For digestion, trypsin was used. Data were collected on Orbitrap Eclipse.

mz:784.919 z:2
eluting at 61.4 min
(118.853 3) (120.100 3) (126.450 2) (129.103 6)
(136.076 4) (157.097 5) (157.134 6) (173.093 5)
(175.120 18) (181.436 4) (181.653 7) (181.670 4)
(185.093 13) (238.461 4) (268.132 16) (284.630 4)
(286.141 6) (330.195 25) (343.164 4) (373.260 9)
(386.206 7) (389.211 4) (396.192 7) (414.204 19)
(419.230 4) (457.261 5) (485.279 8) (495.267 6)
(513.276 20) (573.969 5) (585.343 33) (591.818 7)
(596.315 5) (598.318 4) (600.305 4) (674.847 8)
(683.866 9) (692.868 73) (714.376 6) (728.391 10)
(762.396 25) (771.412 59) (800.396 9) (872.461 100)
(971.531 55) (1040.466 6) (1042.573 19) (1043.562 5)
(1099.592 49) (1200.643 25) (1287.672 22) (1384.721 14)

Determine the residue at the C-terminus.
Arginine (R)

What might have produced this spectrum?
LAPSTGAVTGEPDVVR
How sure: 99%

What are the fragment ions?
mz,ion
157.13,a2
175.12,y1
185.09,int. PS
268.13,int. PST-H2O
286.14,int. PST
343.16,int. PSTG
373.26,y3
414.20,int. PSTGA
513.28,y10-NH3++
585.34,y5
591.82,y12-H2O++
683.87,y14-H2O++
692.87,y14++
728.39,y15++
771.41,y7
872.46,y8
971.53,y9
1042.57,y10
1099.59,y11
1200.64,y12
1287.67,y13
1384.72,y14

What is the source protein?
Probable conserved lipoprotein LppZ (lppZ, I6Y293), residues 303 to 318.

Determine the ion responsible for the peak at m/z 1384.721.
It is y14 at m/z 1384.721: the last 14 residues (PSTGAVTGEPDVVR), charge 1+.